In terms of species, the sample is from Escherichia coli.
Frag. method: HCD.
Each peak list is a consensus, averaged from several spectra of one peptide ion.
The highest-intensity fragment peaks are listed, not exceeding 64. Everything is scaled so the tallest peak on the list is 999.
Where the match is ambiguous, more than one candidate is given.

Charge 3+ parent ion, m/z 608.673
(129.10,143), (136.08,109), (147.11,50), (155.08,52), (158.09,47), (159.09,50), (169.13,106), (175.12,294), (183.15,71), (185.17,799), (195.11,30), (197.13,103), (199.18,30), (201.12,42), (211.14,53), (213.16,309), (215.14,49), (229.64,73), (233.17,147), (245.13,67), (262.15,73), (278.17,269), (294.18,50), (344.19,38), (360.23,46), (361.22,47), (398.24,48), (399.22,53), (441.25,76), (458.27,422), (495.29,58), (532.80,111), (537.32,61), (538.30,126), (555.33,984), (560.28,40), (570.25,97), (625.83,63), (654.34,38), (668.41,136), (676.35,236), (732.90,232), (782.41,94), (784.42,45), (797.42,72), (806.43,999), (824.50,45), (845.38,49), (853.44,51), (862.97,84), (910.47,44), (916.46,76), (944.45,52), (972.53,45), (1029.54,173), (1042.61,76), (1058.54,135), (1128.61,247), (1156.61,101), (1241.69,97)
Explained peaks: 175.12: y1, 262.15: y2, 361.22: y3, 458.27: y4, 229.64: y4 2+, 555.33: y5, 278.17: y5 2+, 668.41: y6, 824.50: y8, 1042.61: y10, 625.83: y12 2+, 676.35: y13 2+, 732.90: y14 2+, 806.43: y15 2+, 862.97: y16 2+, 213.16: b2, 360.23: b3, 782.41: b7, 853.44: b8, 1156.61: b11, 158.09: y1-NH3, 245.13: y2-NH3, 344.19: y3-NH3, 441.25: y4-NH3, 537.32: y5-H2O, 538.30: y5-NH3, 797.42: y15-H2O 2+, 185.17: a2, 1128.61: a11, 169.13: internal-PV-CO, 183.15: internal-LP-CO, 195.11: internal-PP, 197.13: internal-PV, 211.14: internal-LP, 215.14: internal-LT, 294.18: internal-PPV
Proposed peptide: VIFLTADAFGVLPPVSR with a sodium ion in place of a proton (+21.982 Da) (unlocalised) [confident]
Source protein: Phosphoenolpyruvate carboxykinase (ATP) (pckA, P22259)
Protein positions: 357-373